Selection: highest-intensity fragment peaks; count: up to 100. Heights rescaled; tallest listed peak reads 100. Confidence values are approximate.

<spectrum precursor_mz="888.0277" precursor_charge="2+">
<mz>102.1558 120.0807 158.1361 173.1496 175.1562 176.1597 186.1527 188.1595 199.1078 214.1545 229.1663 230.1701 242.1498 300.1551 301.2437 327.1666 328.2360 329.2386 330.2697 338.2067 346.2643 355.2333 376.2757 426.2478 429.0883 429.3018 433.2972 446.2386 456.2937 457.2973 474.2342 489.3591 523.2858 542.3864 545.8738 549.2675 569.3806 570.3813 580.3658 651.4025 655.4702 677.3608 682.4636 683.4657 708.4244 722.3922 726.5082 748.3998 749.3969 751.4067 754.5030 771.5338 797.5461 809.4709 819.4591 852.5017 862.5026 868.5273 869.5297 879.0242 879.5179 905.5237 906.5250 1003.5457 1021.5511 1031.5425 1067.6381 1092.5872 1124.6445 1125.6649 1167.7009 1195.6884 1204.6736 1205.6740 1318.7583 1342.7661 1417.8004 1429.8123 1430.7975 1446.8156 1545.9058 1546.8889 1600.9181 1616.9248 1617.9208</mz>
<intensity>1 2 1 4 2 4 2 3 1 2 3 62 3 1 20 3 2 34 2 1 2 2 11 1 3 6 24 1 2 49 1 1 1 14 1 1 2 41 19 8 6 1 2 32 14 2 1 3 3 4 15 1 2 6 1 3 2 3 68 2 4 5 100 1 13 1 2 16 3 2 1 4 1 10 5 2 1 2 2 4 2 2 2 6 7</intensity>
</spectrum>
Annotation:
* 376.2757 = y1
* 433.2972 = y2
* 580.3658 = y3
* 651.4025 = y4
* 708.4244 = y5
* 809.4709 = y6
* 906.5250 = y7
* 1021.5511 = y8
* 1092.5872 = y9
* 1205.6740 = y10
* 1318.7583 = y11
* 1446.8156 = y12
* 329.2386 = b1
* 457.2973 = b2
* 570.3813 = b3
* 683.4657 = b4
* 754.5030 = b5
* 869.5297 = b6
* 1067.6381 = b8
* 1124.6445 = b9
* 1195.6884 = b10
* 1342.7661 = b11
* 1003.5457 = y8-18
* 852.5017 = b6-17
* 301.2437 = a1
* 429.3018 = a2
* 542.3864 = a3
* 655.4702 = a4
* 726.5082 = a5
* 1167.7009 = a10
* 879.0242 = precursor-18^2
* 879.5179 = precursor-17^2
* 199.1078 = int PT
* 214.1545 = int QL-28
* 242.1498 = int QL
* 300.1551 = int LAD
* 327.1666 = int PTGA
* 355.2333 = int QLL
* 474.2342 = int PTGAF
* 120.0807 = imm. F
* 230.1701 = cleaved tag
Hits:
1. [TMT6plex]-VQLLADPTGAFGK[TMT6plex]: 99%
Elemental formula: C76[13C]8H137N17[15N]2O22
Theoretical neutral mass: 1774.0395 Da
Precursor mass error: +0.8 ppm
Matched intensity: 86%
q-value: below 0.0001
From protein: Peroxiredoxin-5, mitochondrial (Prdx5, Q9R063)
Location: 146-158
Neutral mass: 1774.041 Da

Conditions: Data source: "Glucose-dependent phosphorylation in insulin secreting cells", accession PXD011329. Species sampled: Rattus norvegicus. Sample conditions: strain: INS-1E; material: cell lysate; medium: Krebs-Ringer bicarbonate HEPES buffer; multiplexed conditions: high glucose 16.7 mM and low glucose 2.5 mM at 5, 30 and 60 min. Digested with trypsin. Run on LTQ Orbitrap Elite.